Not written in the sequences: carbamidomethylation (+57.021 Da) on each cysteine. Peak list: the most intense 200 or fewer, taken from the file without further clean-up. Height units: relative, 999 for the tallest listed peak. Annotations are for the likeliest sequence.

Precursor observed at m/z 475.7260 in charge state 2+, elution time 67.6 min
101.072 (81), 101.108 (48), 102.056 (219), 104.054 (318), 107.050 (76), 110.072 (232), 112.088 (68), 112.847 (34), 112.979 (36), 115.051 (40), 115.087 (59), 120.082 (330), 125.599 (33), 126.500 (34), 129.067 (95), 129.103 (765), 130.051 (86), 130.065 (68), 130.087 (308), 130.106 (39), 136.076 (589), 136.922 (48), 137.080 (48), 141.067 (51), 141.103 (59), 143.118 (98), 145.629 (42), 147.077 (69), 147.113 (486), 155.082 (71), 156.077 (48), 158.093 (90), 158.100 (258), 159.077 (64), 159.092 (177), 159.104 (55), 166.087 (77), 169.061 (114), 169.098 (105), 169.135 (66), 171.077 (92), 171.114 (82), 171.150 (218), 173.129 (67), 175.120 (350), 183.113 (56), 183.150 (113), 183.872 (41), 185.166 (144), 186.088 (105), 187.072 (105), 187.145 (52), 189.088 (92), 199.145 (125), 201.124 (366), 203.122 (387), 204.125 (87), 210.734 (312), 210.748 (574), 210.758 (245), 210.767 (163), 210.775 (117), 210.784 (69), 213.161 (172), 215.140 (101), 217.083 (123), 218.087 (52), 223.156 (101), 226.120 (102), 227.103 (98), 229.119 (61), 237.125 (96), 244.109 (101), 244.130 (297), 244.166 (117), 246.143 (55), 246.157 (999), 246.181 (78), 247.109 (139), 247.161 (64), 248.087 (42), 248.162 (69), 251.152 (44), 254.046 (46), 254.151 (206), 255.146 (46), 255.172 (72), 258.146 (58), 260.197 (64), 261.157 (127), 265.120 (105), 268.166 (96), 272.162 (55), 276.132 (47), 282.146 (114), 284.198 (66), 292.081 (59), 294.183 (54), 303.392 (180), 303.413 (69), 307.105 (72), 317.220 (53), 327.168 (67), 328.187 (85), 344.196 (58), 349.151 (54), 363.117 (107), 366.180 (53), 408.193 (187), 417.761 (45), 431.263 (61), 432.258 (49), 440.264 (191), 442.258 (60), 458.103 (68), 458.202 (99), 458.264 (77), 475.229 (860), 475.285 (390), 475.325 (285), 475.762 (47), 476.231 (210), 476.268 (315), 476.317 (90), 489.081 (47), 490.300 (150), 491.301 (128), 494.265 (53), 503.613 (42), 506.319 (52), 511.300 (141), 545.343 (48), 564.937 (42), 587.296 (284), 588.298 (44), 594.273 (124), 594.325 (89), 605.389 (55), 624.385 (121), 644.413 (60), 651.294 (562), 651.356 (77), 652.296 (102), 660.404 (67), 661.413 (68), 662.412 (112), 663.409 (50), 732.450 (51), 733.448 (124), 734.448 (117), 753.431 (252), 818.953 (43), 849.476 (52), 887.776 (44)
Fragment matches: 101.108 is K immonium; 102.056 is a1; 104.054 is M immonium; 129.103 is y1-H2O; 130.087 is y1-NH3; 147.113 is y1; 159.077 is a2; 159.092 is W immonium; 169.061 is b2-H2O; 187.072 is b2; 244.130 is y2-NH3; 261.157 is y2; 272.162 is a3; 282.146 is b3-H2O; 344.196 is y3-CH4SO; 408.193 is y3; 587.296 is y5-CH4SO; 588.298 is y5-CH4SO iso1; 594.273 is y4; 651.294 is y5; 652.296 is y5 iso1
Leading candidate: EGIGWM[+15.9949]NK
Match probability: 99%
Mods: oxidation on M6 | Molecular formula: C41H63N11O13S | Precursor mass error: +4.9 ppm | Matched intensity: 22% | Backbone bonds with an ion: 6 of 7 | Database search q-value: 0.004 | Source protein: NADH dehydrogenase [ubiquinone] flavoprotein 1, mitochondrial (ND-51, Q9VMI3) | Protein's organism: Drosophila melanogaster

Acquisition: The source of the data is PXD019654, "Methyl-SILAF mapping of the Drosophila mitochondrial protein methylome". The sample under study is from Drosophila melanogaster. Proteins were subjected to digestion with trypsin. Spectra were acquired by HCD fragmentation.